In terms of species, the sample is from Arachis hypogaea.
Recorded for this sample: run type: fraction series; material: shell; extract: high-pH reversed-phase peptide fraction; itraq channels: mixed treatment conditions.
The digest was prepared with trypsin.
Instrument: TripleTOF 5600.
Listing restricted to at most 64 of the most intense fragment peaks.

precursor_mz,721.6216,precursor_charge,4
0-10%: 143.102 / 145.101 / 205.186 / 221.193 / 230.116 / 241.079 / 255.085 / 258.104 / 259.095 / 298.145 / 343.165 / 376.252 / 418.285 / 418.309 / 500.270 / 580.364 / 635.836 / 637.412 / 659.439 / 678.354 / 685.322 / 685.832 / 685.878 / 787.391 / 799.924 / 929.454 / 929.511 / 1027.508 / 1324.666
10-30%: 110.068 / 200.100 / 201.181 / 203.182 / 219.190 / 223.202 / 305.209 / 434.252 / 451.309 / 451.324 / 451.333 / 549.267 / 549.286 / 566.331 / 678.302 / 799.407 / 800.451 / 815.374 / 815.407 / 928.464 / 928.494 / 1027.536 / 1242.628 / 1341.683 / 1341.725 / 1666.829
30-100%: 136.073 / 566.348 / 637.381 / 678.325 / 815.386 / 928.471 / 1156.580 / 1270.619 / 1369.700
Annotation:
m/z 136.073: immonium Y
m/z 230.116: int(SAA)
m/z 343.165: int(VEN)
m/z 434.252: b1
m/z 451.324: y1
m/z 549.286: b2
m/z 566.348: y2
m/z 637.381: y3
m/z 678.325: b3
m/z 787.391: a4
m/z 799.407: b11^2+
m/z 800.451: y4
m/z 815.386: b4
m/z 928.471: b5
m/z 1027.536: b6
m/z 1156.580: b7
m/z 1242.628: a8
m/z 1270.619: b8
m/z 1369.700: b9
m/z 1666.829: b12-H2O
Candidates:
#1 (+304.21)-EDEHLVENVLDSAAQEYADK(+304.21) (secure)
PTMs: an iTRAQ 8-plex tag on the N-terminus and an iTRAQ 8-plex tag on K20
Elemental formula: C110[13C]14H195N31[15N]2O45
Mass error: +6.2 ppm
Cleavages seen: 14 of 19
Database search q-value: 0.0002
Precursor neutral mass: 2882.457 Da